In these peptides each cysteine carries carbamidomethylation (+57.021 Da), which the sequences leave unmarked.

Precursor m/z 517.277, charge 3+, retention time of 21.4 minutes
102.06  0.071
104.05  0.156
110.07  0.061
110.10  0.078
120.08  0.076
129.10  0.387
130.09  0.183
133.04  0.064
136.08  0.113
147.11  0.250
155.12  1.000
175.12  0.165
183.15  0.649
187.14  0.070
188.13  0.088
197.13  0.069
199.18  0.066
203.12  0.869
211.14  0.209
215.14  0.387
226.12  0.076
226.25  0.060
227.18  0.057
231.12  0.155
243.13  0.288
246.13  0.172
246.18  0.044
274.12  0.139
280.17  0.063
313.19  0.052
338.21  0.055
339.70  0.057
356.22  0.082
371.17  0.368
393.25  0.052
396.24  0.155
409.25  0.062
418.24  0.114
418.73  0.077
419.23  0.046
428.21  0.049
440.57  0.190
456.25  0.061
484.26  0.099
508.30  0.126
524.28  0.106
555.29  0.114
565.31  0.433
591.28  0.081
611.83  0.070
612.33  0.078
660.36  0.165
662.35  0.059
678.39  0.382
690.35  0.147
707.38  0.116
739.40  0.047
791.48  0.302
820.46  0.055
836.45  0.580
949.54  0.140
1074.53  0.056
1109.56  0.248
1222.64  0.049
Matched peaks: y1 +K = 147.11, y2 +V = 246.18, y3 +Y = 409.25, y4 +D = 524.28, y6 +SK = 739.40, y7 +P = 836.45, y7++ = 418.73, y8 +L = 949.54, y9 +C = 1109.56, y9++ = 555.29, y10 +I = 1222.64, y10++ = 611.83, y11++ +P = 660.36, y11+++ = 440.57, b2 +VM = 231.12, y1-H2O = 129.10, y1-NH3 = 130.09, a2 = 203.12, internal PSK = 313.19, internal PIC = 371.17, internal PSKD = 428.21, internal PICL = 484.26, internal PSKDY = 591.28, internal PSKDYV = 690.35, imm(M) = 104.05, imm(C(cam)) = 133.04, imm(Y) = 136.08, y10++ M+1 = 612.33
Candidates, best first:
1) VMPICLPSKDYVK [99%]
Chemical formula: C70H116N16O19S2
Intensity explained: 45%
Bond coverage: 10 of 12
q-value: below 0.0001
Measured neutral mass: 1548.809 Da
Residues the ladder does not order: V1-M2, S8-K9

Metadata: Cleavage enzyme: trypsin. Source instrument: Orbitrap Exploris 480.